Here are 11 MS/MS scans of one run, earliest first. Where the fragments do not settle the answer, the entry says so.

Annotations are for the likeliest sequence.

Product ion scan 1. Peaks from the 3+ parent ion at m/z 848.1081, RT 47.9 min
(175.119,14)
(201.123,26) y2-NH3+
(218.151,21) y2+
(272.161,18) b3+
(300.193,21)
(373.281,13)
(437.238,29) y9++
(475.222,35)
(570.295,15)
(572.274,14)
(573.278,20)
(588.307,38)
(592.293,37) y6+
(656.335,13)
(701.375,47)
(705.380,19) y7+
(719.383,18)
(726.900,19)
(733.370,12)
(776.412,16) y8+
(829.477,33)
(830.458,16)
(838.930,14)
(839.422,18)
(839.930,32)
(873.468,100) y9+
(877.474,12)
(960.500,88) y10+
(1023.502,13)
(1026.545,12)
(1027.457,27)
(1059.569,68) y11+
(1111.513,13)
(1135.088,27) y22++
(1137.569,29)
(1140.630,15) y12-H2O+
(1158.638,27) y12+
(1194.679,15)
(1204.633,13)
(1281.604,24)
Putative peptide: VATPANWENGKDVVVSPAISTADAK with an M+2 precursor
Confidence: 85%
Could also be: none in contention
Modified residues: none; Matched intensity: 47%; Bonds covered: 9 of 24; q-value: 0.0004

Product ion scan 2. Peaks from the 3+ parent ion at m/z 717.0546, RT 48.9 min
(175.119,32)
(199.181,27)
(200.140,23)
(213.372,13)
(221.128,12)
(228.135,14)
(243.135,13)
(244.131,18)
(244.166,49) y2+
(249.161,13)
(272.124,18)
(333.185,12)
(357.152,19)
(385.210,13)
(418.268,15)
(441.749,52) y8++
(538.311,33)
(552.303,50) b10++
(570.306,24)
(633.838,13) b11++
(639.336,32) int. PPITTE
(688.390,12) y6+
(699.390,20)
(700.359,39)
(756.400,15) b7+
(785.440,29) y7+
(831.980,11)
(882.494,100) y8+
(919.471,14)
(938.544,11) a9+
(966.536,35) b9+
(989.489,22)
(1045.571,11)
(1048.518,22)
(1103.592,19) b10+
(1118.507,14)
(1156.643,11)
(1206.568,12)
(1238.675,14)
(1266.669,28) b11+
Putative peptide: N[Deamidated]GNSILRPIHYPPITTEPK with an M+1 precursor
Confidence: 70%
Could also be: NGN[Deamidated]SILRPIHYPPITTEPK with an M+1 precursor (prob. 20%)

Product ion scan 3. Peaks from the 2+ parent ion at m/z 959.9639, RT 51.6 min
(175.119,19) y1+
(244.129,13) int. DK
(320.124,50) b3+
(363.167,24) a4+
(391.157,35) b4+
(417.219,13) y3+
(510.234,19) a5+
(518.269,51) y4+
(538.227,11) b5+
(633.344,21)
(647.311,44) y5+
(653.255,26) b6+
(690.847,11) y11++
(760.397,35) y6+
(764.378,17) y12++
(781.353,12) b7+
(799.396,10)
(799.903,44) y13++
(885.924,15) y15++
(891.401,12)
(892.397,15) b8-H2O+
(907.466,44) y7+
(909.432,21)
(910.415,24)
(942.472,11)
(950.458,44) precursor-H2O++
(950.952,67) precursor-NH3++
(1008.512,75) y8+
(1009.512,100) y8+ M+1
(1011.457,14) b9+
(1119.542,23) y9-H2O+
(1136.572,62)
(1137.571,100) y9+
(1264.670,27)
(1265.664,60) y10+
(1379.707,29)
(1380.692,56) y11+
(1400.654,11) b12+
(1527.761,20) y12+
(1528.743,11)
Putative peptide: FGDAFDKQ[Deamidated]TFLETNQR with an M+1 precursor
Confidence: 45%
Could also be: FGDAFDKQTFLETNQR with an M+2 precursor (prob. 40%)
The 1 Da shift has two readings: isotope or deamidation.

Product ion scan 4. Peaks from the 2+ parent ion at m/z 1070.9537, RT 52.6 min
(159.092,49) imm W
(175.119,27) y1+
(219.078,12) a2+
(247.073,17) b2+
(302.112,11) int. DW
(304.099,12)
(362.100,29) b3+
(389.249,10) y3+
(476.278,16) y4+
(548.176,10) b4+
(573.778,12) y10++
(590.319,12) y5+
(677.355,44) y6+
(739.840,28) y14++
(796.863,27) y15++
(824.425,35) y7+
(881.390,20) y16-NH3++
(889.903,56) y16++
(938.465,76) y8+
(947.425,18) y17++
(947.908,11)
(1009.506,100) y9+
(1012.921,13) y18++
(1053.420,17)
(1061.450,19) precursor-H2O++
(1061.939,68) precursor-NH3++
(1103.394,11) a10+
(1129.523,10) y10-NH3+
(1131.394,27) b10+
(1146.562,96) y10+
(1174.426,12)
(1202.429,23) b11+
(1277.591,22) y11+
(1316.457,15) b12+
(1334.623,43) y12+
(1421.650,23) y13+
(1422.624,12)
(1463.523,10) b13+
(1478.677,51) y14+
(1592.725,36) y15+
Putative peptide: DMDWNGSGMHANFSNSTLR with an M+1 precursor
Confidence: 99%
Could also be: none in contention
Modified residues: none; Matched intensity: 94%; Bonds covered: 17 of 18; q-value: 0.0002

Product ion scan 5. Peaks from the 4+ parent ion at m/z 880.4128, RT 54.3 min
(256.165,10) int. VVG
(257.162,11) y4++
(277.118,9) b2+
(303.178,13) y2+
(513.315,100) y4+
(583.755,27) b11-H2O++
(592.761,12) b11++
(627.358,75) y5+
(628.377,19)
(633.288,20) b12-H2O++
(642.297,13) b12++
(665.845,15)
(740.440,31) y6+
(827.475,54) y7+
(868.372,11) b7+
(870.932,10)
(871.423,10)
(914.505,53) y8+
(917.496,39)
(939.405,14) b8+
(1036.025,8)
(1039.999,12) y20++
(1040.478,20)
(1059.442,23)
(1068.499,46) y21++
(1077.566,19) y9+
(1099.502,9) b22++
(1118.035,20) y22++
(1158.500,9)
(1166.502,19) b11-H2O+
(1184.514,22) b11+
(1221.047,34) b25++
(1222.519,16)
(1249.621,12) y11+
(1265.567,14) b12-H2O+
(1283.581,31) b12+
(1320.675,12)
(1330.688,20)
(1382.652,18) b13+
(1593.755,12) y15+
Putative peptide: FEGPNHWATGSVVGGDANKGTDAGDYSSLNPIQR with an M+1 precursor
Confidence: 99%
Could also be: none in contention
Modified residues: none; Matched intensity: 78%; Bonds covered: 17 of 33; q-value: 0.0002

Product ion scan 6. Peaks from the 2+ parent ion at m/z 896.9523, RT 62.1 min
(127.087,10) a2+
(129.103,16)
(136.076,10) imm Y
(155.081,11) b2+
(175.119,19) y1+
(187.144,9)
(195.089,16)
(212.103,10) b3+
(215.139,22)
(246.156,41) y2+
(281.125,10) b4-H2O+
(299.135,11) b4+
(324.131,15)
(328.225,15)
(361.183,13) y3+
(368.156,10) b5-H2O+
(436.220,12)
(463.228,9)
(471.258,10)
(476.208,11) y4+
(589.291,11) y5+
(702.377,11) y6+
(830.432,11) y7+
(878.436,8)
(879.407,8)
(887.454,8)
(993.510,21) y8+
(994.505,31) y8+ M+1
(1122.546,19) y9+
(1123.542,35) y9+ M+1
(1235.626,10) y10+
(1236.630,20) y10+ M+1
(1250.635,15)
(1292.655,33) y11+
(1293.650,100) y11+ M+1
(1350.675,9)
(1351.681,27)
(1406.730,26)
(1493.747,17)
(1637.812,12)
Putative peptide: GPGSSIGLEYQILDDAR with an M+2 precursor
Confidence: 99%
Could also be: none in contention
Modified residues: none; Matched intensity: 64%; Bonds covered: 14 of 16; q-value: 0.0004

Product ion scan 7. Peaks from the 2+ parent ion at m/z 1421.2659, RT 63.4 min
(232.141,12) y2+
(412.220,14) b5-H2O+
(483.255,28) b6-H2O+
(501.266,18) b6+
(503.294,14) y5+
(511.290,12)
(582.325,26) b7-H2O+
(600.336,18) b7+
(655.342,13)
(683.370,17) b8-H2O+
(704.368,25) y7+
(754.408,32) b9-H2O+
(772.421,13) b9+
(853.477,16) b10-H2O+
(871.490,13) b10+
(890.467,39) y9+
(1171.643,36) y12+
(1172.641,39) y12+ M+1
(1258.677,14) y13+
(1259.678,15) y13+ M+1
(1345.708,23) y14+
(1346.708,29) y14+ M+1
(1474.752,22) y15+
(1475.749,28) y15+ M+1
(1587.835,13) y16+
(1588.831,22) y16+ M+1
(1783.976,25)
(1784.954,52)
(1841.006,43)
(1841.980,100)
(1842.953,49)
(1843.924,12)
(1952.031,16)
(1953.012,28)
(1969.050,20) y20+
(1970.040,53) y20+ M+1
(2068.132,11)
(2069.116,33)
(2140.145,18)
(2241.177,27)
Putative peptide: ATVTGAVTAVQGPVLESSPAISVSNSLAGR with an M+2 precursor
Confidence: 80%
Could also be: ATVTGAVTAVQ[Deamidated]GPVLESSPAISVSNSLAGR with an M+1 precursor (prob. 20%)
The 1 Da shift has two readings: isotope or deamidation.

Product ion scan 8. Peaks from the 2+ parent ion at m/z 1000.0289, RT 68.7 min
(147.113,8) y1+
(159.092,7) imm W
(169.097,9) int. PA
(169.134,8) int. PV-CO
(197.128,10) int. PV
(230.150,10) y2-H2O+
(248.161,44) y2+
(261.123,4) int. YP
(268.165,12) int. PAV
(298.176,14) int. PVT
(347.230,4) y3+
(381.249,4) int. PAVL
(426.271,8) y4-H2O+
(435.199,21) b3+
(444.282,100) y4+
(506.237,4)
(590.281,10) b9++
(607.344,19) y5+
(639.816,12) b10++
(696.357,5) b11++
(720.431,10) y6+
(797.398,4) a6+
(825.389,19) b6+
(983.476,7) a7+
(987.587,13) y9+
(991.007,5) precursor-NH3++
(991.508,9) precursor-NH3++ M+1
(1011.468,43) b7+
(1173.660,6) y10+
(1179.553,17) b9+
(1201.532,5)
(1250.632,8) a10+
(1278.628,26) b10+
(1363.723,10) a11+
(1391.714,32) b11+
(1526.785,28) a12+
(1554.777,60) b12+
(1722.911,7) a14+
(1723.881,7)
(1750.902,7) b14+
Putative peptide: RYDNYIWPAVLYPVTK with an M+1 precursor
Confidence: 99%
Could also be: none in contention
Modified residues: none; Matched intensity: 98%; Bonds covered: 10 of 15; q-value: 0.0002

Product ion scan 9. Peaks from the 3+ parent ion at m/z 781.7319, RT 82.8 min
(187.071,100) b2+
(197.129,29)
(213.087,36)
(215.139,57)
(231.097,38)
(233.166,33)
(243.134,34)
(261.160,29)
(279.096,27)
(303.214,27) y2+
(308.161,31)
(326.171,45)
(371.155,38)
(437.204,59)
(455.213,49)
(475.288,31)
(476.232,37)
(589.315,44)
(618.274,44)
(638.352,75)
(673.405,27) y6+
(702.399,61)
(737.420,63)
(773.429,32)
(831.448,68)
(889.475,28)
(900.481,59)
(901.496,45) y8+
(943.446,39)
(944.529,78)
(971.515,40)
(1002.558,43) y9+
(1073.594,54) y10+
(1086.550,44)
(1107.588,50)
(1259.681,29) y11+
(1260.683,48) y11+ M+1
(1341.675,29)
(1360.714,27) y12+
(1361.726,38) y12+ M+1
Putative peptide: DAVDYMLTATWATLDLAADRK with an M+3 precursor
Confidence: 90%
Could also be: none in contention
Modified residues: none; Matched intensity: 25%; Bonds covered: 8 of 20; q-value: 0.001
Another precursor seems to contribute: LFEAQLALDPSADAYVYGGTLK (3+), giving b2+ 261.160, y5+ 475.288, y6+ 638.352, y7+ 737.420, y8+ 900.481, y9+ 971.515, y10+ 1086.550, y13+ 1341.675

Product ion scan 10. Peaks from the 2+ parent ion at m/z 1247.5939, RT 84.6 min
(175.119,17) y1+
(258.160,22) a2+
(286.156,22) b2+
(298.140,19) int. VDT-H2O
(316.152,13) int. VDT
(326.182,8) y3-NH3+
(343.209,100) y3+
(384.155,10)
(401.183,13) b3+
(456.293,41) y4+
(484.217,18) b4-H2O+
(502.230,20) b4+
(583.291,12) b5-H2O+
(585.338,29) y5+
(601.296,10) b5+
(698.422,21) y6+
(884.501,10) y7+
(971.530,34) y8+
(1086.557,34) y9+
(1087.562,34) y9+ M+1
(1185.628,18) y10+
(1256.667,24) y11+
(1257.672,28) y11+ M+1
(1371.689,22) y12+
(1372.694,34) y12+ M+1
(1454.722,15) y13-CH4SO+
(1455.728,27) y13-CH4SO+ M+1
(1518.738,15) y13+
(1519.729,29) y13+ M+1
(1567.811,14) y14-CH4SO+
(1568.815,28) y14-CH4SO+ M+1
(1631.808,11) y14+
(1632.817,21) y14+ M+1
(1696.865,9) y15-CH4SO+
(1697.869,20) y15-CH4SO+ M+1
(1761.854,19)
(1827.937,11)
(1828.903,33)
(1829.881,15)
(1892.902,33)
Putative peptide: WVDTVMELM[Oxidation]DAVDSWIELPAR with an M+2 precursor
Confidence: 99%
Could also be: none in contention
Modified residues: oxidation on M9; Matched intensity: 87%; Bonds covered: 17 of 20; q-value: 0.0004

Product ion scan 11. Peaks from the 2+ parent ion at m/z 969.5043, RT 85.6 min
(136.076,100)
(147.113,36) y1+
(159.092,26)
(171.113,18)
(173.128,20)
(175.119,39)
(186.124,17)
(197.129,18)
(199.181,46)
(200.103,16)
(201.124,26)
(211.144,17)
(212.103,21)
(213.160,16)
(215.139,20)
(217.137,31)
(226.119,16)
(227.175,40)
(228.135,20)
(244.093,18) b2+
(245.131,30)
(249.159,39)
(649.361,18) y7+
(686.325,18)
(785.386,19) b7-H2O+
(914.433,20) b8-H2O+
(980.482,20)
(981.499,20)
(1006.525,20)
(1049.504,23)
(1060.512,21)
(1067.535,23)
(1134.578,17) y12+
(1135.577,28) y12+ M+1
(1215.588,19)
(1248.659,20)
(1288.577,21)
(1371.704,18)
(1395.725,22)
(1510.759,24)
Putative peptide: QN[Deamidated]AIDFIEAGDIGAAVGFK with an M+1 precursor
Confidence: 20%
Could also be: QNAIDFIEAGDIGAAVGFK with an M+2 precursor (prob. 20%)
The 1 Da shift has two readings: isotope or deamidation.

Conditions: Sample from Maribacter sp. MAR_2009_72. The study asks how particle-associated Maribacter strains degrade laminarin without a canonical polysaccharide utilization locus. Maribacter sp. MAR_2009_72 was grown on limiting casamino acids alone or with added laminarin, glucose or galactose, in triplicate cultures, and whole-cell proteomes were compared. Sample conditions: strain: MAR_2009_72 (DSM 29384); material: cells; medium: HaHa_100V with 0.3 g/L casamino acids; treatment: galactose; dose: 2 g/L; time: harvest at OD600 0.25. Peptides were produced with trypsin as the protease. Fragmentation by HCD; spectra measured on Q Exactive HF.